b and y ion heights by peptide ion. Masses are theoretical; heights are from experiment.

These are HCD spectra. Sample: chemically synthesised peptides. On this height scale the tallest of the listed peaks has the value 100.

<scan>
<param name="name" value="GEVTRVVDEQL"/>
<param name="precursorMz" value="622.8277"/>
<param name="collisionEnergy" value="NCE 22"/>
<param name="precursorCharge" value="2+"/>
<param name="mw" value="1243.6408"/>
<mz_array>132.102 187.071 260.160 286.140 387.187 389.203 493.251 504.230 529.796 543.289 557.280 594.317 603.298 642.357 702.367 741.425 856.452 858.468 959.516 985.495 1058.584 1113.553</mz_array>
<intensity_array>9 16 28 8 3 6 21 24 7 18 72 4 7 16 6 100 36 3 12 59 7 24</intensity_array>
<label>"y1" "b2" "y2" "b3" "b4" "y3" "b9++" "y4" "y9++" "b5" "b10++" "y10++" "y5" "b6" "y6" "b7" "b8" "y7" "y8" "b9" "y9" "b10"</label>
</scan>

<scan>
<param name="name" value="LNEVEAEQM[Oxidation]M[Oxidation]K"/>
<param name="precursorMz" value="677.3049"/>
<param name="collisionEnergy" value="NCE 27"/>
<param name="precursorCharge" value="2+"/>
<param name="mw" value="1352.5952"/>
<mz_array>147.113 228.134 357.177 441.184 456.245 569.242 585.288 620.763 698.285 769.322 898.365 997.433 1126.475</mz_array>
<intensity_array>29 63 77 13 24 19 19 19 24 58 100 41 33</intensity_array>
<label>"y1" "b2" "b3" "y3" "b4" "y4" "b5" "y10++" "y5" "y6" "y7" "y8" "y9"</label>
</scan>

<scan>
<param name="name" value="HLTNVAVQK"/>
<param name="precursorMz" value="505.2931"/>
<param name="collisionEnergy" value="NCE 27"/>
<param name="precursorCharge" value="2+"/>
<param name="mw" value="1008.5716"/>
<mz_array>147.113 251.150 275.171 352.198 636.346 735.415 759.436 863.473 872.520</mz_array>
<intensity_array>42 100 23 14 25 26 98 13 25</intensity_array>
<label>"y1" "b2" "y2" "b3" "b6" "b7" "y7" "b8" "y8"</label>
</scan>

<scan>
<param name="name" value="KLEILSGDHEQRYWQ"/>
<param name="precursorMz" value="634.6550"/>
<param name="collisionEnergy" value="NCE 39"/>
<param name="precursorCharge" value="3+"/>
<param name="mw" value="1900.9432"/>
<mz_array>147.076 242.186 333.156 371.229 484.313 523.744 609.768 652.320 653.284 709.826 766.368 780.379 856.477 887.431 909.421 1046.480 1161.507 1218.529 1305.561 1418.645</mz_array>
<intensity_array>100 18 12 16 14 29 6 26 30 19 8 62 12 6 47 47 9 20 39 13</intensity_array>
<label>"y1" "b2" "y2" "b3" "b4" "y7++" "y9++" "y4" "y10++" "y11++" "y12++" "y5" "b8" "y14++" "y6" "y7" "y8" "y9" "y10" "y11"</label>
</scan>

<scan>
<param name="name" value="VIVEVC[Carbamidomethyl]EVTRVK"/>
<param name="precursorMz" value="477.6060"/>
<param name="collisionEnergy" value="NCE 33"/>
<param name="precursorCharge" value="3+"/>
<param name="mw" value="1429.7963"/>
<mz_array>147.113 213.160 246.181 402.282 441.271 446.239 495.774 503.330 560.295 602.398 609.829 666.371 731.441 891.472 990.540 1119.583</mz_array>
<intensity_array>19 54 7 11 6 38 44 34 40 36 92 18 53 100 58 23</intensity_array>
<label>"y1" "b2" "y2" "y3" "b4" "y7++" "y8++" "y4" "y9++" "y5" "y10++" "y11++" "y6" "y7" "y8" "y9"</label>
</scan>

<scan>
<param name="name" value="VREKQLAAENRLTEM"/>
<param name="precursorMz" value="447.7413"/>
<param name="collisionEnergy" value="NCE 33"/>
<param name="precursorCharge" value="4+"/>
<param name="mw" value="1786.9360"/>
<mz_array>150.058 321.190 377.732 385.219 413.251 432.577 470.272 503.955 513.314 546.969 570.312 641.373 648.363 755.428</mz_array>
<intensity_array>100 23 34 13 16 27 10 13 38 10 7 31 26 33</intensity_array>
<label>"y1" "b5++" "b6++" "b3" "b7++" "b11+++" "b12+++" "b13+++" "b4" "b14+++" "b10++" "b5" "b11++" "b13++"</label>
</scan>

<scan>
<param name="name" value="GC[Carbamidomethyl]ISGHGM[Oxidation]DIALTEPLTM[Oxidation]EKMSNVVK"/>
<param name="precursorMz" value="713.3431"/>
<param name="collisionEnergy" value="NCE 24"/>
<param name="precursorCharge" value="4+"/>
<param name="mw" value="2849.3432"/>
<mz_array>147.113 218.059 331.143 464.912 466.173 522.716 541.273 558.234 579.304 591.797 614.776 696.865 761.386 811.910 840.743 868.452 878.438 903.971 931.340 1044.424</mz_array>
<intensity_array>11 26 6 6 11 16 6 19 8 10 15 100 22 79 40 41 41 49 9 8</intensity_array>
<label>"y1" "b2" "b3" "y12+++" "b9++" "b10++" "y9++" "b11++" "y15+++" "y10++" "b12++" "y12++" "y13++" "y14++" "y23+++" "y15++" "y24+++" "y16++" "b9" "b10"</label>
</scan>

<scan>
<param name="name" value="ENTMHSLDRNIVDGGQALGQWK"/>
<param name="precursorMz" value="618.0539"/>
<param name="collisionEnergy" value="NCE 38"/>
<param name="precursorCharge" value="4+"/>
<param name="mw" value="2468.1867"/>
<mz_array>147.113 244.093 333.192 345.140 518.272 599.767 613.240 631.356 651.315 656.309 702.393 705.843 763.357 791.868 820.378 884.408 1311.611</mz_array>
<intensity_array>41 15 64 14 100 28 6 52 7 21 45 19 21 6 31 14 6</intensity_array>
<label>"y1" "b2" "y2" "b3" "y4" "b10++" "b5" "y5" "b18+++" "b11++" "y6" "b12++" "b13++" "b14++" "b15++" "b16++" "b11"</label>
</scan>

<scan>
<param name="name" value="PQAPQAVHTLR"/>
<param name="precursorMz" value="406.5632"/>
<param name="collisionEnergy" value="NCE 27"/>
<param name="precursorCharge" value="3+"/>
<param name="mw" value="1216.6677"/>
<mz_array>175.119 226.119 263.658 288.203 297.156 313.193 348.711 389.251 394.208 412.741 415.219 461.267 465.743 496.785 522.267 526.310 560.815 593.304 625.378 692.373 696.415 824.474 921.526</mz_array>
<intensity_array>7 46 26 5 32 6 2 26 3 6 4 100 1 76 13 58 12 22 14 6 21 9 11</intensity_array>
<label>"y1" "b2" "y4++" "y2" "b3" "y5++" "y6++" "y3" "b4" "y7++" "b8++" "y8++" "b9++" "y9++" "b5" "y4" "y10++" "b6" "y5" "b7" "y6" "y7" "y8"</label>
</scan>

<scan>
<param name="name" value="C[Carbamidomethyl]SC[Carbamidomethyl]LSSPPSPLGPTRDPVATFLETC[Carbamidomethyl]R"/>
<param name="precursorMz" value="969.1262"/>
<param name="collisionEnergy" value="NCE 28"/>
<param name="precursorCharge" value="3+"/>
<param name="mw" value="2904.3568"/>
<mz_array>175.119 248.070 408.101 521.185 860.428 926.440 965.496 1057.539 1106.065 1149.581 1193.097 1193.598 1249.639 1329.654</mz_array>
<intensity_array>11 5 24 6 4 8 12 15 100 39 56 71 20 7</intensity_array>
<label>"y1" "b2" "b3" "b4" "y15++" "y7" "y17++" "y19++" "y20++" "y21++" "y22++" "y10" "y23++" "y24++"</label>
</scan>

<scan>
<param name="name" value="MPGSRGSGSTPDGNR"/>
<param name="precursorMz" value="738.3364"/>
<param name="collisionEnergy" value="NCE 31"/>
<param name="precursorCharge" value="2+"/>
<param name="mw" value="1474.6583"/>
<mz_array>175.119 346.183 529.255 558.263 624.290 672.816 673.309 730.330 918.410 947.418 1130.490 1301.554</mz_array>
<intensity_array>14 100 5 7 14 3 2 54 8 10 83 6</intensity_array>
<label>"y1" "y3" "b5" "y5" "y13++" "y14++" "b7" "b8" "b10" "y10" "b12" "b14"</label>
</scan>

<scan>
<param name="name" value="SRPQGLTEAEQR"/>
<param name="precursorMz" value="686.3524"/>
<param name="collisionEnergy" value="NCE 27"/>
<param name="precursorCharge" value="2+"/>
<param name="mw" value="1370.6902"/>
<mz_array>175.119 244.140 303.178 469.252 470.746 503.257 535.267 564.786 639.357 733.348 846.432 869.448 903.453 940.485 1069.527 1128.564 1197.586</mz_array>
<intensity_array>20 38 100 3 3 28 3 41 5 9 3 24 8 6 77 66 13</intensity_array>
<label>"y1" "b2" "y2" "b4" "b9++" "y4" "b10++" "y10++" "b6" "y6" "y7" "b8" "y8" "b9" "b10" "y10" "b11"</label>
</scan>